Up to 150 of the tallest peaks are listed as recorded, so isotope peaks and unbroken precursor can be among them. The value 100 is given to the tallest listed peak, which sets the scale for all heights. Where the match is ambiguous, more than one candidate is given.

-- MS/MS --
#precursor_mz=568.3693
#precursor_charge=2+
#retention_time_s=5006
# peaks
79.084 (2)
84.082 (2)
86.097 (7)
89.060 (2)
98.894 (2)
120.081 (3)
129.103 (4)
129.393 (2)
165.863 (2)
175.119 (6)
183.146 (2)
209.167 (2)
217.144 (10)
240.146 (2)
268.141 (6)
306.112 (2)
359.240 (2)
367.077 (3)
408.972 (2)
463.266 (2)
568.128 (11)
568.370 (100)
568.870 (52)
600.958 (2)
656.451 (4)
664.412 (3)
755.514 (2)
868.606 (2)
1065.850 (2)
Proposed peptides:
#1 [-17.0265]-QRLVALLLAR	0.99
Formula: C52H94N16O12; Calculated mass: 1134.7237 Da; Protein: A-kinase anchoring protein 17A (Akap17a, A0AAA9WW07); Residues: 492-501; Order taken from the database: Q1-R2, A5-L6, L8-A9
Fragment ions: 175.119 y1, 359.240 y3, 656.451 y6, 755.514 y7, 868.606 y8, 268.141 b2, 664.412 b6, 463.266 b4-NH3, 240.146 a2, 568.370 parent 2+, 86.097 immonium L/I, 568.870 parent 2+ isotope

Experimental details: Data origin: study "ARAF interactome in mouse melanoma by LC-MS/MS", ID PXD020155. The sample is from Mus musculus. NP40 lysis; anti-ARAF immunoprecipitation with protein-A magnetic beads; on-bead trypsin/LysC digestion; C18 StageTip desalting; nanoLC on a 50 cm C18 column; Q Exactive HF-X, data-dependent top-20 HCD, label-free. Experimental condition: strain: NRAS-mutated mouse melanoma cells; material: cultured melanoma cells; medium: HAM F-12 with 10% fetal bovine serum; extract: anti-ARAF immunoprecipitation, on-bead tryptic digest. Protease for the digest: trypsin. The mass spectrometer used was Q Exactive HF-X, with HCD as the fragmentation method.